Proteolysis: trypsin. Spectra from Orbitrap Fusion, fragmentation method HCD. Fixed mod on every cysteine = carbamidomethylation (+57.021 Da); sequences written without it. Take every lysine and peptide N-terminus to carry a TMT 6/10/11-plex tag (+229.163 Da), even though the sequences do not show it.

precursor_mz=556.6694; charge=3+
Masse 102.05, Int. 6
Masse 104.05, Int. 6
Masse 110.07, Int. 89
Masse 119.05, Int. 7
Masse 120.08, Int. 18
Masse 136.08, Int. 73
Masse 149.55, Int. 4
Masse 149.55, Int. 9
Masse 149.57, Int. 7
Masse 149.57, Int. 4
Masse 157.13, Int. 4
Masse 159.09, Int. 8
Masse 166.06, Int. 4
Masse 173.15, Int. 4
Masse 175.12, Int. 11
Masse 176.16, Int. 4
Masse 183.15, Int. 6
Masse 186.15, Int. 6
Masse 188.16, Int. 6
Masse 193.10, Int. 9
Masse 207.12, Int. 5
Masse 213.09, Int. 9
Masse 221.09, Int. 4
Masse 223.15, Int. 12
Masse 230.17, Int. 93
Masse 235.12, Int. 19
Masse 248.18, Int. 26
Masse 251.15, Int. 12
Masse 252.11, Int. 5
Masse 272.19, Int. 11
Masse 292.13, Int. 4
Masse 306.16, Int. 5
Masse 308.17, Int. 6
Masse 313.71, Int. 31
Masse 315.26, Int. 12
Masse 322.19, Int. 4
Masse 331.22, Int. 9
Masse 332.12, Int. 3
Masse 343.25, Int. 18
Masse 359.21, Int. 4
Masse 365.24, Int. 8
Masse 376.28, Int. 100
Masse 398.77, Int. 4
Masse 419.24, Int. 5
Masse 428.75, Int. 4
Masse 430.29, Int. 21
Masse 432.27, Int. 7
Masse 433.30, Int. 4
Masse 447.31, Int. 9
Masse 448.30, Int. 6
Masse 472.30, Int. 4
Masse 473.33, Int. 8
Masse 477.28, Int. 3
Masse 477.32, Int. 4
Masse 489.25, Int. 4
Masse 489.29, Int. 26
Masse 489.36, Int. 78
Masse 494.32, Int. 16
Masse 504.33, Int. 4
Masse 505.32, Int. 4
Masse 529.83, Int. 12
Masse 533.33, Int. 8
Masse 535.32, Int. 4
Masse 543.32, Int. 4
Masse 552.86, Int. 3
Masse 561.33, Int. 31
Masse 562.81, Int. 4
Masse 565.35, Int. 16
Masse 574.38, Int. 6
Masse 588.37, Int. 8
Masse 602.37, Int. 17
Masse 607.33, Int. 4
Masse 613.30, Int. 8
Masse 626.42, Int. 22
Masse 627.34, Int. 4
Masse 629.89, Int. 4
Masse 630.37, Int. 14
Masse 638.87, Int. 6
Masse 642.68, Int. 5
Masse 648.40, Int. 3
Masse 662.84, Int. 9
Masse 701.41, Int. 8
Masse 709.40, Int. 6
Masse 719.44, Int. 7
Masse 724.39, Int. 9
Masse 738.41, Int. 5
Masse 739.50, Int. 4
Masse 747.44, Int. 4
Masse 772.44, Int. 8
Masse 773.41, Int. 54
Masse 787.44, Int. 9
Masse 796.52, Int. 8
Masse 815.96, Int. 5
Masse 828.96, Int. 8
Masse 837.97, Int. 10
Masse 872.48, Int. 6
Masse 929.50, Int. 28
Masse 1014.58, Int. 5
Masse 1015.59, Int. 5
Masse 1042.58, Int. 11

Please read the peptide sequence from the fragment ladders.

The precursor at m/z 556.6694 with charge 3+ has a neutral mass of 1666.986 Da.

y ions: C-terminus first, starting mass water plus a proton (19.018):
y1 376.28: +357.26 = K(+229.16)
y2 489.36: +113.08 = L/I
y3 626.42: +137.06 = H
y4 739.50: +113.08 = L/I
y5 796.52: +57.02 = G
Between the last y ion and the whole peptide (MH+): 871.47 = an unassigned stretch

b ions read from the N-terminal end; the starting point is a proton (1.007):
b1 343.25: +342.24 = L/I with the terminal +229.16
b2 430.29: +87.04 = S
b3 561.33: +131.04 = M
b5 773.41: +212.08 = a mass that would fit D + P
b6 872.48: +99.07 = V
b7 929.50: +57.02 = G
b8 1042.58: +113.08 = L/I
Mass difference, last b ion to MH+ minus H2O: 607.40 = an unassigned stretch

Result: LSM<212.08>VGLHLK, incomplete where a mass is shown. Each L may be isoleucine.

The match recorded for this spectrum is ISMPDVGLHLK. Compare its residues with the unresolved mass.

Gap 212.08 -> PD (212.080)
The peptide's calculated mass is 1666.985 Da.

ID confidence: 0.99
Identified fragments: {"y1": 376.28, "tag ion": 230.17, "imm(H)": 110.07, "y2": 489.36, "b5": 773.41, "y3²⁺": 313.71, "b3": 561.33, "b7": 929.50, "y3": 626.42, "b2": 430.29, "b1": 343.25, "internal LH": 251.15, "a1": 315.26, "internal LH-CO": 223.15, "b8": 1042.58, "internal PD": 213.09, "y5": 796.52, "a3": 533.33, "y6²⁺": 448.30, "internal GLH": 308.17, "b6": 872.48, "imm(M)": 104.05, "a8 13C": 1015.59, "a8": 1014.58, "b3-H2O": 543.32, "y4": 739.50, "y5²⁺": 398.77}